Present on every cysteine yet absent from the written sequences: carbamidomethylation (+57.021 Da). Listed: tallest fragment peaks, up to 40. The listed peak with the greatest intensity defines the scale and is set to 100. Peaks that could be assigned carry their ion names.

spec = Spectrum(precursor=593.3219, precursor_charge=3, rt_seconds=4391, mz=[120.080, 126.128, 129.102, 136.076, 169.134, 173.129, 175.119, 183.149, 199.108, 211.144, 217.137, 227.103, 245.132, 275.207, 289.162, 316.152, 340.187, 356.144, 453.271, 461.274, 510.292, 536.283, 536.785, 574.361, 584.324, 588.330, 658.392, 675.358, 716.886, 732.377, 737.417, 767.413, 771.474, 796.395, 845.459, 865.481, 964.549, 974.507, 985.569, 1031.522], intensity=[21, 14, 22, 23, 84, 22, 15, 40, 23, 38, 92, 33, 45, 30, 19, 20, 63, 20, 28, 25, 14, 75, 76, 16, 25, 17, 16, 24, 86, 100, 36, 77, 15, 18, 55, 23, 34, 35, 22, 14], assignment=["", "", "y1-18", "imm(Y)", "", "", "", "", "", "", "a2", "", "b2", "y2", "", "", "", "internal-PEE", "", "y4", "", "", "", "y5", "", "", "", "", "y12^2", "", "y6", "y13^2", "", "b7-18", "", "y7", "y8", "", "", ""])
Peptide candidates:
- LMTPEEIVQYIADKK (confidence 0.90)
Theoretical neutral mass: 1776.9332 Da | Error: +6.0 ppm | Explained intensity: 38% | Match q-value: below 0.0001 | Species: Scophthalmus maximus | Observed mass: 1776.944 Da

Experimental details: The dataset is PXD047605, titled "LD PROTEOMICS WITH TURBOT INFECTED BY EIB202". The sample comes from Scophthalmus maximus. The sample: material: liver lipid droplets; time: 48 hours post-injection; treatment: PBS injection (control). The sample was digested using trypsin. MS instrument: Q Exactive HF | fragmentation: HCD.